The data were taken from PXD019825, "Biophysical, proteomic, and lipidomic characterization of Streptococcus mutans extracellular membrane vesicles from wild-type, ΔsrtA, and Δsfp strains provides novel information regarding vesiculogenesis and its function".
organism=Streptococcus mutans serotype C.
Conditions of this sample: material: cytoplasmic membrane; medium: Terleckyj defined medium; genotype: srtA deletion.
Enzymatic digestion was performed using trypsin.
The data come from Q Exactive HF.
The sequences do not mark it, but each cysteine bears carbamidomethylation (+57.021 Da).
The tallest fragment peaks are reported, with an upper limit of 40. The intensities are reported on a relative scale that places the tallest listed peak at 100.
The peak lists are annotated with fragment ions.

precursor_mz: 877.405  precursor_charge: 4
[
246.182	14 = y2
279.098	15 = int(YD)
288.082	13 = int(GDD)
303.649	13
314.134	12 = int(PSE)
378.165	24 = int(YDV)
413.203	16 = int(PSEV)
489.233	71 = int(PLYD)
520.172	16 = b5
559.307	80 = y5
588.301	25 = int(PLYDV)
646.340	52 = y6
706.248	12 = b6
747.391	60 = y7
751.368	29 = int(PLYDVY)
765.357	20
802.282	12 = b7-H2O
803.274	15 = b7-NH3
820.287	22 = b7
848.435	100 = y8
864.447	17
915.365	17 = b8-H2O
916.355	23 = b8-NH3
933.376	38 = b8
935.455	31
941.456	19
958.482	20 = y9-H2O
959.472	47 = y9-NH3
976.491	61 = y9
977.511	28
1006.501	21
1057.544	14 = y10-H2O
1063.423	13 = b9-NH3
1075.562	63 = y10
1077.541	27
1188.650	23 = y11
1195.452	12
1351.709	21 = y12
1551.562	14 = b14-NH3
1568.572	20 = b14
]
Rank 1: TMGDDWNLFDGDSNPLYDVYIVQTTSPSEVK
Match confidence: 99%
Competing matches: none in contention
Calculated mass: 3505.5871 Da | Intensity explained: 84% | Bonds covered: 14 of 30 | Taxon: Streptococcus mutans | Stretches of unproven order: T1-D5, F9-N14, P15-V19, P27-E29, V30-K31